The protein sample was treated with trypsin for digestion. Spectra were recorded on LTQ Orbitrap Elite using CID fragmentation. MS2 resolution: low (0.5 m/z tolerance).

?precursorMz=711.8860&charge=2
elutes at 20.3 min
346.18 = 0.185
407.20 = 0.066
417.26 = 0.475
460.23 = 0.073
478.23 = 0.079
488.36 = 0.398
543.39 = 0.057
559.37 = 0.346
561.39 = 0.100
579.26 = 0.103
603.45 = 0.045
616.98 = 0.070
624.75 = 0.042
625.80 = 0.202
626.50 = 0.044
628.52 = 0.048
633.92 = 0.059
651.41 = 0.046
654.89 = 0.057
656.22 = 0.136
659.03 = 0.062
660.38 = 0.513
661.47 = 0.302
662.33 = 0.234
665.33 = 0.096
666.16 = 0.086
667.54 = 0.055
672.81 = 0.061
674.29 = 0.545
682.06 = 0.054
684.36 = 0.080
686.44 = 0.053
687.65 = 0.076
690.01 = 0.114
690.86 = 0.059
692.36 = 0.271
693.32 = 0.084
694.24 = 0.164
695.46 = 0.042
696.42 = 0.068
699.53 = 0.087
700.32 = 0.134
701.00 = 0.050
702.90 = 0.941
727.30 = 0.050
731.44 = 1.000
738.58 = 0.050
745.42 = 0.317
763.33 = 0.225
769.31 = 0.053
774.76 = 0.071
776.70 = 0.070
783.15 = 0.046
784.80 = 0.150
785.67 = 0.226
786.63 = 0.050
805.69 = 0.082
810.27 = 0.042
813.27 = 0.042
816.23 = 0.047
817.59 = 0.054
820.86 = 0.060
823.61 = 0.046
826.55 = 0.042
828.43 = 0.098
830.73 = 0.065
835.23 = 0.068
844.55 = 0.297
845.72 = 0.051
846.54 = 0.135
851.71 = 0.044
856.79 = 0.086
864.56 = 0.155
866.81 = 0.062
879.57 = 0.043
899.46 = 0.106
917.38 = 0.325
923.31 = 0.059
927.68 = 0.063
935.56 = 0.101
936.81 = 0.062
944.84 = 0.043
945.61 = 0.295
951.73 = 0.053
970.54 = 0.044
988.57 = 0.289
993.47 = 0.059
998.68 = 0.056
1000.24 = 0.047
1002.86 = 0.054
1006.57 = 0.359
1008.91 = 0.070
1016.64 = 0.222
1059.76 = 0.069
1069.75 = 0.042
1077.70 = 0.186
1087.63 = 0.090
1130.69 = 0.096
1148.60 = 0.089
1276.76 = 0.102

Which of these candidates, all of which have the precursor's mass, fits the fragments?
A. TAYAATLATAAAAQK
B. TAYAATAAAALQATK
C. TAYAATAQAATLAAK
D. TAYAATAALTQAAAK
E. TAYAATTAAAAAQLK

Pick A, TAYAATLATAAAAQK. Ion matches (b and y): 23 for A, 11 for B, 10 for C, 13 for D and 11 for E.

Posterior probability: 0.99
Fragment assignments:
346.18,y_3
407.20,b_4
417.26,y_4
460.23,b_5-H2O
478.23,b_5
488.36,y_5
559.37,y_6
561.39,b_6-H2O
579.26,b_6
625.80,y_13²⁺
660.38,y_7
692.36,b_7
693.32,b_7 isotope
702.90,precursor-H2O²⁺
731.44,y_8
745.42,b_8-H2O
763.33,b_8
826.55,y_9-H2O
844.55,y_9
845.72,y_9 isotope
846.54,b_9-H2O
864.56,b_9
935.56,b_10
945.61,y_10
988.57,b_11-H2O
998.68,y_11-H2O
1006.57,b_11
1016.64,y_11
1077.70,b_12
1087.63,y_12
1130.69,b_13-H2O
1148.60,b_13
1276.76,b_14